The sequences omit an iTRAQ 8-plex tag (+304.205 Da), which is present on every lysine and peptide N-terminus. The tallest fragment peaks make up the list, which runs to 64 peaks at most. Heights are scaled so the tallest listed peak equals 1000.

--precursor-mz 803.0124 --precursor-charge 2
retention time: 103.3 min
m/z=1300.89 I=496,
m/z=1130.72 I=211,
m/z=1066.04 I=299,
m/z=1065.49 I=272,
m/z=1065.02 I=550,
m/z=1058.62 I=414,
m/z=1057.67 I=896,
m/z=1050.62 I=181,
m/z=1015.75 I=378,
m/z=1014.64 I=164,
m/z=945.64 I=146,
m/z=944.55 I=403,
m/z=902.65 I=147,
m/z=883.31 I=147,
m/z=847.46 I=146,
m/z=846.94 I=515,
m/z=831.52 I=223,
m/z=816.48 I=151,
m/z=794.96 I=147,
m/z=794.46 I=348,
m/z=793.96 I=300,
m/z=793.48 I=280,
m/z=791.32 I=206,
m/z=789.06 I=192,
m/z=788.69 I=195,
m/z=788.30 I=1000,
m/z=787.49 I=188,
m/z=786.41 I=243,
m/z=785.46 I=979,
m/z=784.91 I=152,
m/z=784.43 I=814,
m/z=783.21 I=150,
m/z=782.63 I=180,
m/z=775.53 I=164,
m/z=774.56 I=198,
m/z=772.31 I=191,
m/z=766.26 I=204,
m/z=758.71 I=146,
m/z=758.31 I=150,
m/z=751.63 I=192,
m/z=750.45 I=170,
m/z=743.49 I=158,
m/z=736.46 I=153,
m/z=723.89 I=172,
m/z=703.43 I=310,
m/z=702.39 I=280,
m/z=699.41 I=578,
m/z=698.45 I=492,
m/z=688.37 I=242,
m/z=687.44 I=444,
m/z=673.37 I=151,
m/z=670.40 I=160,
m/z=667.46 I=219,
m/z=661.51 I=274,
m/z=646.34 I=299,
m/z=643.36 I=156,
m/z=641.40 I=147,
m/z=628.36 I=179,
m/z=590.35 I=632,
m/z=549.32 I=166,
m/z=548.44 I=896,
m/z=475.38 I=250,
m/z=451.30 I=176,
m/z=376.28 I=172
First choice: AVDLQILPK
Match probability: 0.99
Modifications: only the fixed ones
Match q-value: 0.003
Protein match: Large ribosomal subunit protein eL6 (Rpl6, P47911)
Location: 260-268
Species: Mus musculus
Neutral mass: 1604.010 Da
Residues the ladder does not order: none
Fragment ions: b1 at 376.28; y1 at 451.30; b2 at 475.38; y2 at 548.44; y2 13C at 549.32; b3 at 590.35; y3 at 661.51; b4 at 703.43; y4 at 774.56; parent-H2O^2 at 794.46; b5 at 831.52; y5 at 902.65; b6 at 944.55; b6 13C at 945.64; y6 at 1015.75; b7 at 1057.67; b7 13C at 1058.62; y7 at 1130.72

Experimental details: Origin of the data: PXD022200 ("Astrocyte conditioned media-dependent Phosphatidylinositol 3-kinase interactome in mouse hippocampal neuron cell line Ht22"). Species: Mus musculus. Light formalin crosslinking, p85 PI3K immunoprecipitation, urea denaturation, TCEP/4-vinylpyridine, trypsin digest, iTRAQ 8plex, pooled; C18 pH 2 cleanup plus high-pH RP fractions; 260-min nano-LC C18, Orbitrap Fusion SPS-MS3 reporter quantification. Enzymatic digestion was performed using trypsin. Instrument: Orbitrap Fusion; fragmentation: CID. The fragment scans are low resolution (about ±0.5 m/z).